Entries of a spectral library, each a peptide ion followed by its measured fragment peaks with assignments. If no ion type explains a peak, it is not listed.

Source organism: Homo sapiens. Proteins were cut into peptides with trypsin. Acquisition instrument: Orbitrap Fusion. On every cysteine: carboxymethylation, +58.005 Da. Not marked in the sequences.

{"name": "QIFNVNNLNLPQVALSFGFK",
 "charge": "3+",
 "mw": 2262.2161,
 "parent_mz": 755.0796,
 "mz": [1320.730, 1153.600, 1093.612, 1057.549, 1039.534, 996.553, 979.539, 943.510, 926.472, 868.498, 830.426, 813.396, 812.415, 769.431, 716.385, 698.387, 602.331, 585.307, 547.309, 539.298, 538.792, 503.255, 498.273, 396.226, 351.205, 325.189, 242.151, 226.119, 214.156, 147.113, 130.086, 129.103, 120.081],
 "intensity": [113, 106, 999, 89, 122, 150, 64, 72, 122, 379, 170, 193, 139, 389, 94, 263, 89, 389, 459, 79, 73, 73, 87, 118, 113, 167, 76, 407, 141, 58, 47, 54, 133],
 "annotation": ["y12", "b10-17", "y10", "b9", "b9-18", "y9", "y9-17", "b8", "b8-17", "y8", "b7", "b7-17", "b7-18", "y7", "b6", "y6", "b5", "y5", "y10^2", "y10-17^2 M+1", "y10-17^2", "b4", "y4", "int. PQVA", "y3", "int. NLP", "b2", "int. PQ", "a2", "y1", "y1-17", "y1-18", "imm F"]}
Probability: 99%